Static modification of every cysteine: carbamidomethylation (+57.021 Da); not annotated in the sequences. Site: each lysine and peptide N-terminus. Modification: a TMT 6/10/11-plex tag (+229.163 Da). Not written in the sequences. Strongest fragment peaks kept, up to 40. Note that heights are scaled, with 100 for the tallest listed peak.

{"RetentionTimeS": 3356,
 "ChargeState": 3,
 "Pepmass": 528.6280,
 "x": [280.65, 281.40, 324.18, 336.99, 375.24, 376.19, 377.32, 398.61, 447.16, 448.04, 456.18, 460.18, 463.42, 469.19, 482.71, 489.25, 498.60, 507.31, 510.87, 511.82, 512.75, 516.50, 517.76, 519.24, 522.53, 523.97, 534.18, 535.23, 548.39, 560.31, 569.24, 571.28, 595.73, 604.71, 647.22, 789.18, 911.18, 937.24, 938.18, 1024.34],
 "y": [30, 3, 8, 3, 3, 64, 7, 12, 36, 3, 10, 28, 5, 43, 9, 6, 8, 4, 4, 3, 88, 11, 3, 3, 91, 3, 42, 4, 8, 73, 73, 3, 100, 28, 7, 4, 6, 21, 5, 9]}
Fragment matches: {"y(1)": 376.19, "y(2)": 447.16, "y(3)": 534.18, "y(4)": 647.22, "y(4)(2+)": 324.18, "b(7)": 937.24, "b(7)(2+)": 469.19, "b(9)(2+)": 569.24, "b(10)(2+)": 604.71, "b(7)-18(2+)": 460.18, "b(8)-18(2+)": 516.50, "b(9)-18(2+)": 560.31, "b(10)-18(2+)": 595.73, "prec-18(3+)": 522.53, "y(1) M+1": 377.32, "y(2) M+1": 448.04, "b(7) M+1": 938.18}
Peptide call: DAFTDSALSAK, confident, 99%
Mods: only the fixed ones
Molecular formula: C64[13C]8H116N14[15N]2O23
Theoretical neutral mass: 1582.8608 Da
Bonds covered: 4 of 10
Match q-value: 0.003

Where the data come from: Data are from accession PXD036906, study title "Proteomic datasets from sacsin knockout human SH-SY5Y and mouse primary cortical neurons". The sample derives from Mus musculus. The digest was prepared with trypsin. Precursor fragmentation: CID. Fragment m/z values are accurate only to about 0.5.